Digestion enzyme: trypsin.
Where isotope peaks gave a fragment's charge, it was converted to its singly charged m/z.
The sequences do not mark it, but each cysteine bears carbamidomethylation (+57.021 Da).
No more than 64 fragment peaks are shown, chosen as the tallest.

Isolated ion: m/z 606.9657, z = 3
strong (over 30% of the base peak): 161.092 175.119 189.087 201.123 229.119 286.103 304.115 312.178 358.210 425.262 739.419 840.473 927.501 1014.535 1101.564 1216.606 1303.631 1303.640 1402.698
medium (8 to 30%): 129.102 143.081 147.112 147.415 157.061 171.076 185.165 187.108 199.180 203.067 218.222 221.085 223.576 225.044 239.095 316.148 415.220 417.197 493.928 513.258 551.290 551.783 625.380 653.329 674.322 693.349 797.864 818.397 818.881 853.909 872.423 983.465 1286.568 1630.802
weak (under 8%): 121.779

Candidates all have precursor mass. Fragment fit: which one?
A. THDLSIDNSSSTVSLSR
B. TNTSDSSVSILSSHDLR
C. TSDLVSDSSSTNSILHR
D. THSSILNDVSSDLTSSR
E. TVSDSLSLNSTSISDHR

Candidate C.

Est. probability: 99%
Peaks accounted for: 161.092 a2, 171.076 b2-H2O, 175.119 y1, 187.108 internal VS, 189.087 b2, 201.123 internal SI, 203.067 internal SD, 229.119 internal DL, 286.103 b3-H2O, 304.115 b3, 312.178 y2, 415.220 internal SDLV, 417.197 b4, 425.262 y3, 551.290 y10 2+, 625.380 y5, 693.349 y13-NH3 2+, 739.419 y6, 840.473 y7, 927.501 y8, 1014.535 y9, 1101.564 y10, 1216.606 y11, 1303.631 y12, 1402.698 y13, 1630.802 y15